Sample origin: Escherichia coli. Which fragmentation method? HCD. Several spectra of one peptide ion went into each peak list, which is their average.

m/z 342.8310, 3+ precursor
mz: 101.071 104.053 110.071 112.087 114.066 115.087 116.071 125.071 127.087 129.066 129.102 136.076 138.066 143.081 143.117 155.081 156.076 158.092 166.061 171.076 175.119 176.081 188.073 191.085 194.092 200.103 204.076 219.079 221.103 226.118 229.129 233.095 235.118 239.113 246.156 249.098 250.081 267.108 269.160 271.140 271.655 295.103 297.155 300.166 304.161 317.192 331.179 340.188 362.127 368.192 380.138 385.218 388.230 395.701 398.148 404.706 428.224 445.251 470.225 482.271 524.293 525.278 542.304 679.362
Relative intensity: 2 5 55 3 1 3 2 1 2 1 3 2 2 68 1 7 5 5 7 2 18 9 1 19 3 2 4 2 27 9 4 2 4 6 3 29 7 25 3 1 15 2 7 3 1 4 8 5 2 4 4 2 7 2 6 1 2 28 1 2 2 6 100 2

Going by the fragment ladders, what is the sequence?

The 3+ precursor at m/z 342.8310 corresponds to a neutral mass of 1025.471 Da.

y ions, from the C-terminus, starting at water plus a proton (19.018):
y1 175.119: +156.101 = R
y2 246.156: +71.037 = A
y3 317.192: +71.036 = A
y4 388.230: +71.038 = A
y5 445.251: +57.021 = G
y6 542.304: +97.053 = P
y7 679.362: +137.058 = H
Gap from the last y ion to MH+: 347.12 = unidentified residues

From these steps alone: [347.12]HPGAAAR.

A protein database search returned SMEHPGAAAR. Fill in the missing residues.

347.12 Da is SME, whose residues add up to 347.115.
The whole peptide comes to 1025.471 Da, against 1025.471 measured.

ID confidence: almost certain
Fragment annotation: 101.071 int(GA-CO), 104.053 Imm-M, 110.071 Imm-H, 112.087 Imm-R-NH3, 115.087 int(AA-CO), 127.087 int(PG-CO), 129.066 int(GA), 143.081 int(AA), 155.081 int(PG), 158.092 y1-NH3, 175.119 y1, 191.085 a2, 200.103 int(GAA), 219.079 b2, 226.118 int(PGA), 229.129 y2-NH3, 235.118 int(HP), 239.113 int(EH-CO), 246.156 y2, 249.098 int(EH-H2O), 267.108 int(EH), 271.140 int(GAAA), 271.655 y6²⁺, 297.155 int(PGAA), 300.166 y3-NH3, 317.192 y3, 340.188 y7²⁺, 368.192 int(PGAAA), 380.138 int(MEH-H2O), 388.230 y4, 395.701 y8-H2O²⁺, 398.148 int(MEH), 404.706 y8²⁺, 428.224 y5-NH3, 445.251 y5, 470.225 y9²⁺, 525.278 y6-NH3, 542.304 y6, 679.362 y7